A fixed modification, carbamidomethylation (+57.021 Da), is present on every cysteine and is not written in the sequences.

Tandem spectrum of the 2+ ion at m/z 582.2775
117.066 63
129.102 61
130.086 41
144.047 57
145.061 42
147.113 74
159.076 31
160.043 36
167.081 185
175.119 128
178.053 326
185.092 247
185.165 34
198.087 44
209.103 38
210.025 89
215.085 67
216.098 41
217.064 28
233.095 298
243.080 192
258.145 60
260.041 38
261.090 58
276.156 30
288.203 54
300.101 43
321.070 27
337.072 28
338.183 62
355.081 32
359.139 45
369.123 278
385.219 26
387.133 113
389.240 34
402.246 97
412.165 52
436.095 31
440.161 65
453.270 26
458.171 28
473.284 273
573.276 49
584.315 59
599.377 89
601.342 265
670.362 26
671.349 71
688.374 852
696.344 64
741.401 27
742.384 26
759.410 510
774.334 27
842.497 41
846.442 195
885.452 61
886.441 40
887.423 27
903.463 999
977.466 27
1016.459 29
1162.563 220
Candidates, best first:
#1 EMGSASQANIR (firm)
PTMs: none | Calculated monoisotopic mass: 1162.5401 Da | Precursor mass error: +0.3 ppm | Matched intensity: 64% | Backbone bonds with an ion: 9 of 10 | From protein: HEAT repeat-containing protein 1 (Heatr1, G3X9B1) | Residues: 1794-1804 | Neutral mass: 1162.540 Da | Residues the ladder does not order: E1-M2
Labelled peaks:
175.119  y1
288.203  y2
402.246  y3
473.284  y4
601.342  y5
688.374  y6
759.410  y7
846.442  y8
903.463  y9
261.090  b2
385.219  y3-NH3
584.315  y5-NH3
670.362  y6-H2O
671.349  y6-NH3
741.401  y7-H2O
742.384  y7-NH3
885.452  y9-H2O
886.441  y9-NH3
243.080  b2-H2O
300.101  b3-H2O
387.133  b4-H2O
458.171  b5-H2O
233.095  a2
573.276  p-H2O++
117.066  internal GS-CO
145.061  internal GS
159.076  internal SA
198.087  internal SQ-H2O
216.098  internal SQ

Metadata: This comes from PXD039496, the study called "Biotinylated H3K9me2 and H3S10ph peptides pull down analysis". Species: Mus musculus. Biotinylated peptides bound to streptavidin magnetic beads, incubated with RIPA cell lysate, washed, on-bead trypsin digestion. The sample: strain: EGFP-SSC cell line; material: spermatogonial stem cell lysate; treatment: H3S10ph peptide bait; time: 48 h differentiation co-culture; extract: biotin-streptavidin peptide pull-down, on-bead digest. The digesting enzyme was trypsin. Instrument used: Orbitrap Fusion Lumos. Fragment peaks have been charge-reduced to 1+ wherever their charge could be determined.